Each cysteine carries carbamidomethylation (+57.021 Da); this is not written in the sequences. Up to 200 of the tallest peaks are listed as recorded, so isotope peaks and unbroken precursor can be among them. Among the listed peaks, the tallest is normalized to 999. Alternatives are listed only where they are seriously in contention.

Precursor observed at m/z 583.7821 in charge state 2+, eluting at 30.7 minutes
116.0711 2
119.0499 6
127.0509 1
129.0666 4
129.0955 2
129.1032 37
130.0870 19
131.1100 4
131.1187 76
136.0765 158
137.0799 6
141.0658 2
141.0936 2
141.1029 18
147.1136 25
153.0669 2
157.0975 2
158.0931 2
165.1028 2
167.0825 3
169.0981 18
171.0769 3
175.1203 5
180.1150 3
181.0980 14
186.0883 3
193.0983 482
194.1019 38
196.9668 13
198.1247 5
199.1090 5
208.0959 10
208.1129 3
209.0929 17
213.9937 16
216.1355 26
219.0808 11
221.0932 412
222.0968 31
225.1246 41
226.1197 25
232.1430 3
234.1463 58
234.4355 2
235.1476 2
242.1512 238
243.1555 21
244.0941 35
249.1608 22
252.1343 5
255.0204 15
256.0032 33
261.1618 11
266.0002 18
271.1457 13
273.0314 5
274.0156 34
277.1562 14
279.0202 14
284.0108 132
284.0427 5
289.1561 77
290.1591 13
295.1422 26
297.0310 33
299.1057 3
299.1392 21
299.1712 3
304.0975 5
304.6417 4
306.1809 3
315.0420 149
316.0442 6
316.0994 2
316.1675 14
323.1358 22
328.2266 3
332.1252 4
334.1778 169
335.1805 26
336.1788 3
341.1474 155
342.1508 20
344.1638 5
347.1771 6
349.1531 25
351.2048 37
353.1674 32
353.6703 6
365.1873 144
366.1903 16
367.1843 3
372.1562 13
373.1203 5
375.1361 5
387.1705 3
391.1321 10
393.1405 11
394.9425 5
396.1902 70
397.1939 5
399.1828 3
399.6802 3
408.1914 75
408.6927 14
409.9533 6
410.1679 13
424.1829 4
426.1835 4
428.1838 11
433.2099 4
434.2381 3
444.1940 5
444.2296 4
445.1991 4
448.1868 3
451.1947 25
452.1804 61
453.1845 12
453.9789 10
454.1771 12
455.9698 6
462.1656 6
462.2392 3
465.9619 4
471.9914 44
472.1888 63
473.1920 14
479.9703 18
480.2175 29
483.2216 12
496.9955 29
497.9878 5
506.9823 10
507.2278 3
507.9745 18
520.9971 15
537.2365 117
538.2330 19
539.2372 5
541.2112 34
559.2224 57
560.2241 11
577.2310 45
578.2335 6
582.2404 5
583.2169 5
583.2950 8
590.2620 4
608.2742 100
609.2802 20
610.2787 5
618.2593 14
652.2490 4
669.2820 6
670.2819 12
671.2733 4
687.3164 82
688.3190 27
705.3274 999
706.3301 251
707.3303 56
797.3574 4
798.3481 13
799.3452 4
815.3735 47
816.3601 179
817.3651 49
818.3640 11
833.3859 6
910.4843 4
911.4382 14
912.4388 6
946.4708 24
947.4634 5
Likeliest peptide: GYLQPAGDMSK
Posterior probability: 0.99
Modified residues: none; Chemical formula: C50H79N13O17S; Share of listed intensity explained: 74%; Backbone bonds with an ion: 9 of 10; From protein: Pleckstrin (PLEK, P08567); Protein positions: 188-198; Organism: Homo sapiens
Fragment annotation: 129.07: int AG; 129.10: y1-H2O; 130.09: y1-NH3; 136.08: Imm-Y; 137.08: Imm-Y 13C; 141.10: int PA-CO; 147.11: y1; 169.10: int PA; 193.10: a2; 194.10: a2 13C; 198.12: int QP-CO; 216.14: y2-H2O; 219.08: int MS; 221.09: b2; 222.10: b2 13C; 226.12: int QP; 234.15: y2; 235.15: y2 13C; 242.15: int LQ; 243.16: int LQ 13C; 244.09: int AGD; 249.16: int YL-CO; 277.16: int YL; 304.10: int GDM; 304.64: y6++; 306.18: a3; 316.17: b3-H2O; 334.18: b3; 335.18: b3 13C; 341.15: int PAGD; 342.15: int PAGD 13C; 344.16: y7-H2O++; 347.18: y3-H2O; 353.17: y7++; 353.67: y7++ 13C; 365.19: y3; 366.19: y3 13C; 375.14: int AGDM; 391.13: int GDMS; 408.19: y8-H2O++; 408.69: y8-H2O++ 13C; 444.23: b4-H2O; 462.24: b4; 472.19: int PAGDM; 473.19: int PAGDM 13C; 480.22: y4; 537.24: y5; 559.22: int PAGDMS; 560.22: int PAGDMS 13C; 590.26: y6-H2O; 608.27: y6; 609.28: y6 13C; 610.28: y6 13C2; 687.32: y7-H2O; 688.32: y7-H2O 13C; 705.33: y7; 706.33: y7 13C; 707.33: y7 13C2; 815.37: y8-H2O; 816.36: y8-NH3; 817.37: y8-NH3 13C; 818.36: y8-NH3 13C2; 833.39: y8; 946.47: y9

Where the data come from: The analysed material came from Homo sapiens. Fragmented using HCD.